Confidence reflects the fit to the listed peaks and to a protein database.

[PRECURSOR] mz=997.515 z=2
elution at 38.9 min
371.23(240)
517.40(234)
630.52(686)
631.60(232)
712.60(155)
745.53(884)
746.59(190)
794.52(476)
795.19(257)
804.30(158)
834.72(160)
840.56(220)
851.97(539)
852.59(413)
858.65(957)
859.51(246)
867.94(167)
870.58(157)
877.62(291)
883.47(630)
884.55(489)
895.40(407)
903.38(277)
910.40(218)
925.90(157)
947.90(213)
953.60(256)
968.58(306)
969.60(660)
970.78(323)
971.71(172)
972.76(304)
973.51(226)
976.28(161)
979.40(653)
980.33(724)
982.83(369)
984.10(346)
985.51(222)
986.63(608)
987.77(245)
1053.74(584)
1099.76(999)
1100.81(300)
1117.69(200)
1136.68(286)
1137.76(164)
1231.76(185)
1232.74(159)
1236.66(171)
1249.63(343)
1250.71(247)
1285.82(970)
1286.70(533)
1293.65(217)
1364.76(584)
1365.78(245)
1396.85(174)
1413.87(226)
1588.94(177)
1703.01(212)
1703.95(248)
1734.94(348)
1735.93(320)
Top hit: YQDSSQWLQIDLKEIK
Chance of being right: 99%
Alternative assignments: none found
Explained intensity: 55% | Backbone bonds with an ion: 11 of 15 | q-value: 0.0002 | Observed mass: 1993.015 Da
Fragment assignments: 371.23 (y3-H2O), 517.40 (y4), 630.52 (y5), 631.60 (y5 13C), 745.53 (y6), 746.59 (y6 13C), 794.52 (y13++), 840.56 (y7-H2O), 851.97 (y14++), 858.65 (y7), 859.51 (y7 13C), 895.40 (b7), 986.63 (y8), 987.77 (y8 13C), 1099.76 (y9), 1100.81 (y9 13C), 1136.68 (b9), 1137.76 (b9 13C), 1249.63 (b10), 1250.71 (b10 13C), 1285.82 (y10), 1286.70 (y10 13C), 1364.76 (b11), 1365.78 (b11 13C), 1396.85 (y11-NH3), 1413.87 (y11), 1703.01 (y14), 1703.95 (y14 13C), 1734.94 (b14), 1735.93 (b14 13C)

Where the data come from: The sample material stems from Mus musculus. Cleaved with trypsin. The mass spectrometer used for acquisition was LTQ Orbitrap Velos. Fragments were measured at unit resolution, so match them within 0.5 m/z.